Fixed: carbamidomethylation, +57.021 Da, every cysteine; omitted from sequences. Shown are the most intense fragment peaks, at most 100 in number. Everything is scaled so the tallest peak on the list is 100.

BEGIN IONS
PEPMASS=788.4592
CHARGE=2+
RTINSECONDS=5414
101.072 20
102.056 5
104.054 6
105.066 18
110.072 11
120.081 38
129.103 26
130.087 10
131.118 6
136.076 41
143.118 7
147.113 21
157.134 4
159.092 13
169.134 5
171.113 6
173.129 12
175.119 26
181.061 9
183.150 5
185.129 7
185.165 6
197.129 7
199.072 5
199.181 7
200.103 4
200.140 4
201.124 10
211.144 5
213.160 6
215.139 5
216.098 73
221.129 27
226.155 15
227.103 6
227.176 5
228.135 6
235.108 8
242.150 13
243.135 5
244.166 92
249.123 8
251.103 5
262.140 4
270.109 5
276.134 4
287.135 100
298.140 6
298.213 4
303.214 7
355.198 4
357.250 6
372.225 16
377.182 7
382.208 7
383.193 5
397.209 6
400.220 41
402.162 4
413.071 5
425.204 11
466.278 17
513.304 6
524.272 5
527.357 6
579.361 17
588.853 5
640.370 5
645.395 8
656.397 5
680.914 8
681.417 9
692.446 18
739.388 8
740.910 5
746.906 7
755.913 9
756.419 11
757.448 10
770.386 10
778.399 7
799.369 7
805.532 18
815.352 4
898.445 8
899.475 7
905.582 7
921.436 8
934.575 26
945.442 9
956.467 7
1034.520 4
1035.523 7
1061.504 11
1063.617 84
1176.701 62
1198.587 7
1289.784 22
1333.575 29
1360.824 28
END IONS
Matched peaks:
| m/z | ion |
|---|---|
| 175.119 | y1 +R |
| 303.214 | y2 +K |
| 466.278 | y3 +Y |
| 579.361 | y4 +L |
| 692.446 | y5 +L |
| 805.532 | y6 +L |
| 934.575 | y7 +E |
| 1063.617 | y8 +E |
| 1176.701 | y9 +I |
| 588.853 | y9++ |
| 1289.784 | y10 +L |
| 645.395 | y10++ |
| 1360.824 | y11 +A |
| 680.914 | y11++ |
| 216.098 | b2 +SQ |
| 287.135 | b3 +A |
| 400.220 | b4 +L |
| 513.304 | b5 +I |
| 199.072 | b2-NH3 |
| 270.109 | b3-NH3 |
| 382.208 | b4-H2O |
| 383.193 | b4-NH3 |
| 372.225 | a4 |
| 157.134 | internal AL-CO |
| 185.129 | internal AL |
| 199.181 | internal LI-CO |
| 200.103 | internal QA |
| 215.139 | internal IE-CO |
| 227.176 | internal LI |
| 243.135 | internal IE |
| 298.213 | internal ALI |
| 101.072 | imm(Q) |
| 102.056 | imm(E) |
| 136.076 | imm(Y) |
| 681.417 | y11++ iso1 |
Leading candidate: SQALIEELLLYKR - 99%
Mods: none | Formula: C72H122N18O21 | Monoisotopic mass: 1574.9032 Da | Precursor error: +0.4 ppm | Explained intensity: 52% | Protein: Regulation of nuclear pre-mRNA domain-containing protein 2 (RPRD2, Q5VT52) | Location: 190-202 | Taxon: Homo sapiens

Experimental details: The sample analysed here came from Homo sapiens. The sample: material: bladder tissue; method: LC-MS/MS, Q Exactive HF. Proteins were cut into peptides with trypsin. The method of fragmentation was HCD.